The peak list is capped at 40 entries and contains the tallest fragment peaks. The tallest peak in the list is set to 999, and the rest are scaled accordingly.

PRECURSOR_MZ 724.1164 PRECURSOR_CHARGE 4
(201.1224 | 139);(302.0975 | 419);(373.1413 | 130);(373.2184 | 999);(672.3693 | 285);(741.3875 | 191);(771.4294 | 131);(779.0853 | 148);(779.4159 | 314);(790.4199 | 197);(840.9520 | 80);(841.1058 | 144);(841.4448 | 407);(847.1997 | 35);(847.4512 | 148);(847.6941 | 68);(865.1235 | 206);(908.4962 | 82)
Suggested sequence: DGEAWLFGSHITPLTTASTHVIADPTR
Match probability: 0.90
Cleavages seen: 10 of 26
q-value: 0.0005
Protein match: SsrA-binding protein (smpB, Q88DT6)
Residues: 58-84
Precursor neutral mass: 2892.436 Da
Ions assigned:
  302.0975 b3
  373.1413 b4
  373.2184 y3
  672.3693 y6
  741.3875 y21(3+)
  771.4294 y7
  779.0853 y22(3+)
  779.4159 y22(3+) 13C
  790.4199 y15(2+)
  840.9520 y16(2+)
  841.1058 y23(3+)
  841.4448 y23(3+) 13C
  908.4962 y8

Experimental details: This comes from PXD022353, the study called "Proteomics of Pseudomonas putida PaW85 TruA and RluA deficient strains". The sample originates from Pseudomonas putida KT2440. Sample conditions: strain: PaW85 (KT2440 isogenic); material: whole cells; genotype: rluA deletion; medium: M9 glucose + casamino acids; time: mid-log phase. The proteins were cleaved with trypsin. Measurements were performed with LTQ Orbitrap XL as the instrument.